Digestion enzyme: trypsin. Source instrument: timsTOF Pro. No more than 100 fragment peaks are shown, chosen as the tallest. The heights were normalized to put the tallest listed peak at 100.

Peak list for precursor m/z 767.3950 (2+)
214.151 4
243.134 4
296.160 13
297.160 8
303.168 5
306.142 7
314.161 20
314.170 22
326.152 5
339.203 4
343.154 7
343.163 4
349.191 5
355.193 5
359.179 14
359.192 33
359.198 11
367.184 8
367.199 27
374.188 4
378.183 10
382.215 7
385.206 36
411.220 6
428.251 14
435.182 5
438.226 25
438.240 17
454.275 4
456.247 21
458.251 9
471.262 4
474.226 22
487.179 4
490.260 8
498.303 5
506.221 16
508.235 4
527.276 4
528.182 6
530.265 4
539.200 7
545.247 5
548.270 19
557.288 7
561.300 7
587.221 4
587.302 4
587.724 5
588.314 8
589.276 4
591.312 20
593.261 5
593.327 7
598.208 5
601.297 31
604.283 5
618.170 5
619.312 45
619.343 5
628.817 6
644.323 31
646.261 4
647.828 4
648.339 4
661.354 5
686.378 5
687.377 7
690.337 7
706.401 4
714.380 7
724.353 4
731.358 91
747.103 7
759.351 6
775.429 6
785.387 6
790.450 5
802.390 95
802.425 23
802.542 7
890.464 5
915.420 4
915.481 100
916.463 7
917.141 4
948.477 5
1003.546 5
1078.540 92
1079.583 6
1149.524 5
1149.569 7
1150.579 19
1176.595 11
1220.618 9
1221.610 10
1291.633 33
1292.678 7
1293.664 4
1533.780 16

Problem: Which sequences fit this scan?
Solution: EIAAAYIASGLDPDK - 0.99

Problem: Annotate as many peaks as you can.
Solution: 243.13: b2, 296.16: b3-18, 306.14: internal-AAY, 314.17: b3, 359.19: y3, 367.20: b4-18, 385.21: b4, 428.25: a5, 438.24: b5-18, 456.25: b5, 458.25: y9^2, 474.23: y4, 587.30: y5, 591.31: a6, 601.30: b6-18, 619.31: b6, 644.32: y6, 714.38: b7-18, 731.36: y7, 802.39: y8, 890.46: b9, 915.48: y9, 1078.54: y10, 1149.57: y11, 1220.62: y12, 1291.63: y13, 1533.78: parent

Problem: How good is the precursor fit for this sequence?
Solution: Expected m/z 767.3934; deviation +2.1 ppm.